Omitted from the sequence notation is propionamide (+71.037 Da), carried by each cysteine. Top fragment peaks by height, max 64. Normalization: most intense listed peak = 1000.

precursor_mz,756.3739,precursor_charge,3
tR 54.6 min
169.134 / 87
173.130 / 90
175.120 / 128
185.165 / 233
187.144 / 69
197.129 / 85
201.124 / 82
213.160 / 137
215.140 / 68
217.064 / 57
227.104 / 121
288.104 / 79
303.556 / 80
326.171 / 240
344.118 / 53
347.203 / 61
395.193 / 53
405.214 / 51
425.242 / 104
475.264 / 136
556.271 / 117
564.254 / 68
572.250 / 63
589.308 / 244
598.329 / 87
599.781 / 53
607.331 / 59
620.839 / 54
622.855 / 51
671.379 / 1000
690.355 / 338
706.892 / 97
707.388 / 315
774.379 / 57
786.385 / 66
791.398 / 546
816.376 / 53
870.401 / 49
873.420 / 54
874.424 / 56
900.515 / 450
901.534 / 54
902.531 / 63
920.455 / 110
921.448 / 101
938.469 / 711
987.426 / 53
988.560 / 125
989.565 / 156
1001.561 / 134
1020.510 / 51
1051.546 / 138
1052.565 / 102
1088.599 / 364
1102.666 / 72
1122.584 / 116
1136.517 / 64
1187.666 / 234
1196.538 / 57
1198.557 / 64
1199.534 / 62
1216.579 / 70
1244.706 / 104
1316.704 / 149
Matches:
  IVNDNPYGNGTAIFTTNGATAR | 99%
Chemical formula: C97H151N29O34
Calculated mass: 2266.0978 Da
Precursor mass error: +0.9 ppm
Explained intensity: 40%
Bond coverage: 13 of 21
Order not shown by the fragments: I1-V2, N3-N5, P6-Y7, N9-T11, G18-A19, T20-A21
Peak assignments: y1 at 175.120, a2 at 185.165, b2 at 213.160, internal NDN at 344.118, y3 at 347.203, y5 at 475.264, b5 at 556.271, y6 at 589.308, y7 at 690.355, y8-NH3 at 774.379, y8 at 791.398, b7 at 816.376, b8 at 873.420, b8 M+1 at 874.424, y9-H2O at 920.455, y9-NH3 at 921.448, y9 at 938.469, y10 at 1051.546, y11 at 1122.584, b12-H2O at 1198.557, b12-NH3 at 1199.534, b12 at 1216.579

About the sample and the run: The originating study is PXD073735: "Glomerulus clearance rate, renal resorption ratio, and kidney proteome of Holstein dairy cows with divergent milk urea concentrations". The sample was taken from Bos taurus. The study asks why Holstein dairy cows with high milk urea concentrations have lower renal clearance of urea, uric acid and creatinine. It compares renal clearance and the kidney cortex and medulla proteome of 9 high-milk-urea cows with 9 low-milk-urea cows kept on the same diet. Experimental condition: strain: German Holstein; material: kidney cortex and medulla; medium: total mixed ration, 15% crude protein. The enzyme used for digestion was trypsin. The mass spectrometer used for acquisition was Q Exactive HF.